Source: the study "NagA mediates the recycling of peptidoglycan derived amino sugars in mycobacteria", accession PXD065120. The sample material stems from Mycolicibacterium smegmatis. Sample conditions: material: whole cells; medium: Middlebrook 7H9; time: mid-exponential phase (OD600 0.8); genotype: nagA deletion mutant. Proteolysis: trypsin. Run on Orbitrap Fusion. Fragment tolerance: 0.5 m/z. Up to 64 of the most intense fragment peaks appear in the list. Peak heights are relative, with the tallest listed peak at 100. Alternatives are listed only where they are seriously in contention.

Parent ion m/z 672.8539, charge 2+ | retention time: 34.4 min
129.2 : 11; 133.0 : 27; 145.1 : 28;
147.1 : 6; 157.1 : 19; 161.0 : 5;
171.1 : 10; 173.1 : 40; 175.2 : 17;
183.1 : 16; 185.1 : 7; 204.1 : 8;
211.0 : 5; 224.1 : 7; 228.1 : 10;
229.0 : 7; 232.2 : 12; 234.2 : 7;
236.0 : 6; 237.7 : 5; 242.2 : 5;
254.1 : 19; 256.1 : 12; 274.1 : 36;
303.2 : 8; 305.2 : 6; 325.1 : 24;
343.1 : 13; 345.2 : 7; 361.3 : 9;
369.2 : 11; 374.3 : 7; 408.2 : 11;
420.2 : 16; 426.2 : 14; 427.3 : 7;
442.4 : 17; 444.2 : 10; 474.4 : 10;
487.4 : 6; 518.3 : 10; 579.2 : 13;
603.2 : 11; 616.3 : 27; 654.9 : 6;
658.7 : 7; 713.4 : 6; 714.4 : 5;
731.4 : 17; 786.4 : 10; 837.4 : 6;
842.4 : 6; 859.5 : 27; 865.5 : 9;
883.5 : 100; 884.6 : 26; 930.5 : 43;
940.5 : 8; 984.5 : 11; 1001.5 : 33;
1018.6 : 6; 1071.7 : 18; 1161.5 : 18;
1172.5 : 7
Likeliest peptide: TATSTPIGPVDASK
Conf.: 0.99
Modified residues: none
Molecular formula: C57H97N15O22
Precursor mass error: -0.0 ppm
Bond coverage: 10 of 13
From protein: Agmatinase (MSMEI_4349, I7GDH8)
Measured neutral mass: 1343.693 Da
Residues whose order the peaks leave open: T1-A2, I7-G8, P9-V10
Marked peaks:
129.2	y1-H2O
145.1	a2
147.1	y1
173.1	b2
234.2	y2
256.1	b3-H2O
274.1	b3
305.2	y3
343.1	b4-H2O
361.3	b4
420.2	y4
442.4	y9++
444.2	b5-H2O
616.3	y6
786.4	y8
865.5	y9-H2O
883.5	y9
884.6	y9 13C
984.5	y10
1071.7	y11
1172.5	y12